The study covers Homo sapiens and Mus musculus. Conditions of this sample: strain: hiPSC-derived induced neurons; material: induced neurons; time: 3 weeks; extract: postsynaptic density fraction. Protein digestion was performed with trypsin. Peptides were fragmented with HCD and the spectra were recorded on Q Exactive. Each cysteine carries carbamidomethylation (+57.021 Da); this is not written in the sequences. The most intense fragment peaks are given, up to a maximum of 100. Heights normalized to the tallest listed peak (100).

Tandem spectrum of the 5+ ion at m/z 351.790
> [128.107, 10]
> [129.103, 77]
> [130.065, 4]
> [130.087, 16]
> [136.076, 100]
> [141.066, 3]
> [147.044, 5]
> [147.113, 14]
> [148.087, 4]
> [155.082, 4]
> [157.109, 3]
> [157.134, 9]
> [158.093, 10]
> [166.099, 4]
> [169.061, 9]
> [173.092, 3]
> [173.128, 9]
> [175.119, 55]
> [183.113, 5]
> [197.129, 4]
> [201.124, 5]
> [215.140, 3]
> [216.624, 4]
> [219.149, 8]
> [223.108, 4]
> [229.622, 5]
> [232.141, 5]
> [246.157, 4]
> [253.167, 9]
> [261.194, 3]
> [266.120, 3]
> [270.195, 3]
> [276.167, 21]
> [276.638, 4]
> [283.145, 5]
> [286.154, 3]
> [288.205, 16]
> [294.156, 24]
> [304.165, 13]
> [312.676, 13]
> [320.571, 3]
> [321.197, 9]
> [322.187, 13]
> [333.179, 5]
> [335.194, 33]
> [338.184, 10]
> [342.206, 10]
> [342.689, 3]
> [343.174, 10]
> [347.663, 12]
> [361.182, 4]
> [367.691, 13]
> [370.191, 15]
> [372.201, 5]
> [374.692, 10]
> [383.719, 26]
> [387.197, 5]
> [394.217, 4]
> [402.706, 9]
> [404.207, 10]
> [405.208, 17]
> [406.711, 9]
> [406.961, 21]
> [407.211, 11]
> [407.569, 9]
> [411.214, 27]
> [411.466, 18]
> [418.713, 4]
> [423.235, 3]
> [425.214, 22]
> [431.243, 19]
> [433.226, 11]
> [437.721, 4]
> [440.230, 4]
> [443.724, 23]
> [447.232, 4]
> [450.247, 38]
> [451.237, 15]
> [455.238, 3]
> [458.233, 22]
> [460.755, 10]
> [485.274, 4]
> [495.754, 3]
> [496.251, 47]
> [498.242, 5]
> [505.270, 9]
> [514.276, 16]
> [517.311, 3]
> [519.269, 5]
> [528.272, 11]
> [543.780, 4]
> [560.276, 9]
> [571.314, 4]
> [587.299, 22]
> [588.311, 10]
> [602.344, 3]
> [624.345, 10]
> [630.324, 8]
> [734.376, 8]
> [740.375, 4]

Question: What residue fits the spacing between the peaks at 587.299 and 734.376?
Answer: It works out to 147.077, which fits phenylalanine (F) (residue mass 147.068).

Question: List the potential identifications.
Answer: IRENRPPGTFHQFR, probability 0.99

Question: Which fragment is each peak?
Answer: 175.119 y(1) | 496.251 b(4)-17 | 450.247 y(3) | 335.194 b(5)^2 | 383.719 b(6)^2 | 294.156 y(4)^2 | 587.299 y(4) | 322.187 y(2) | 367.691 y(5)^2 | 433.226 y(3)-17 | 158.093 y(1)-17 | 460.755 b(8)^2 | 253.167 b(2)-17 | 734.376 y(5) | 543.780 y(9)^2 | 437.721 y(7)-18^2 | 157.109 y(1)-18 | 423.235 b(7)-18^2 | 270.195 b(2)

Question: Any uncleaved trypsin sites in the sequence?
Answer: The sequence shows 1: after R2.

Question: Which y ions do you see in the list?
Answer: y1, y2, y3, y4, y5 and y9.

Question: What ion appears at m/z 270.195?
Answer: Assignment for m/z 270.195: b(2), i.e. the first 2 residues (IR), charge 1+.

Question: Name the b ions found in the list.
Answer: b2, b5, b6 and b8.